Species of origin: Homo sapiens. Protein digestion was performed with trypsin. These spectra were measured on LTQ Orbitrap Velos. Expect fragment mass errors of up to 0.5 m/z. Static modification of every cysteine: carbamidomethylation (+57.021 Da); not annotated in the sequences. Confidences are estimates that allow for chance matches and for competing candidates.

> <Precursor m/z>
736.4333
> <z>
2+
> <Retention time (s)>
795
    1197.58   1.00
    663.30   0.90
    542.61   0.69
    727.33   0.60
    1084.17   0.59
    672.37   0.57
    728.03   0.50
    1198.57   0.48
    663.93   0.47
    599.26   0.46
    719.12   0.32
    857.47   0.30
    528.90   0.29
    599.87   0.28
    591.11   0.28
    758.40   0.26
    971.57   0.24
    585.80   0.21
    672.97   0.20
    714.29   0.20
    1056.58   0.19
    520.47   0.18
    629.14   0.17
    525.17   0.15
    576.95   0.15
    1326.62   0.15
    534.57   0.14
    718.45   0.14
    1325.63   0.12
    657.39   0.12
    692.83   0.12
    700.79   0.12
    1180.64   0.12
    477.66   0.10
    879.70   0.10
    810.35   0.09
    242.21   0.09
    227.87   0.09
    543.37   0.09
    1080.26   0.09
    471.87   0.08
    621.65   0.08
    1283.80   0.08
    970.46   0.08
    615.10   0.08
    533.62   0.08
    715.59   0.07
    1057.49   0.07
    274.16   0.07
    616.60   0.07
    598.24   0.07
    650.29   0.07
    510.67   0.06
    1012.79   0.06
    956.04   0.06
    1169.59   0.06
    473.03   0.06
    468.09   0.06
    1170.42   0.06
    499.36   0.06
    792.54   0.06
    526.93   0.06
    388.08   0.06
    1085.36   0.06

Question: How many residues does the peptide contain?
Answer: It contains 12 residues.

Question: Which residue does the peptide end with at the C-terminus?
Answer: K, lysine.

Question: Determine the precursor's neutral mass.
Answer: 1470.852 Da [(m/z − 1.00728) × 2].

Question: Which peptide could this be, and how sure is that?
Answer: SKREQEVNILKK, probability 98%

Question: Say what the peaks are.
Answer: 388.08 y(3), 714.29 y(6), 692.83 y(11) 2+, 758.40 b(6), 857.47 b(7), 542.61 b(9) 2+, 1197.58 b(10), 599.26 b(10) 2+, 1325.63 b(11), 663.30 b(11) 2+, 598.24 y(5)-NH3, 1180.64 b(10)-NH3, 1056.58 a(9), 1169.59 a(10), 629.14 b(5) or y(10) 2+, 971.57 y(8) or b(8), 727.33 p-H2O 2+, 1198.57 b(10) 13C

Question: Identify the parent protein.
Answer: Myosin-9 (MYH9, P35579), residues 1163 to 1174.